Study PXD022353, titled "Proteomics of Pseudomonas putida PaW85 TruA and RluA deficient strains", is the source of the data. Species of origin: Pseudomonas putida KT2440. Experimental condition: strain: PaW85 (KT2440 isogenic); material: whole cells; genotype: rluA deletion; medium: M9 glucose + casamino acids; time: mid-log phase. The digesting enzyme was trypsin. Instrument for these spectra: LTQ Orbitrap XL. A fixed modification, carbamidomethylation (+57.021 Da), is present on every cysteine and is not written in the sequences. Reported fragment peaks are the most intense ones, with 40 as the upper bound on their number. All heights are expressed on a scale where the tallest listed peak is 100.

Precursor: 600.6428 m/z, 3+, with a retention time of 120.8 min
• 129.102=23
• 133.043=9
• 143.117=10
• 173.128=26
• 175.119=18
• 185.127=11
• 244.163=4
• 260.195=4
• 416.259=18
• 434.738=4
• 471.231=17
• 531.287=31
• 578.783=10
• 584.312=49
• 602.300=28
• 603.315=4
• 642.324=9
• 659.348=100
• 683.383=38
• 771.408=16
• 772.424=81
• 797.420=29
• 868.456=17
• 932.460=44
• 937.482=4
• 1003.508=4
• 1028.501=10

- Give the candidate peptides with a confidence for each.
  ARNELVNACIQDLQR, 99%

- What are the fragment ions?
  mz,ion
133.043,immonium C(cam)
175.119,y1
416.259,y3
434.738,b8^2+
471.231,b4
531.287,y4
584.312,b5
642.324,y5-NH3
659.348,y5
683.383,b6
772.424,y6
797.420,b7
868.456,b8
932.460,y7
1003.508,y8
1028.501,b9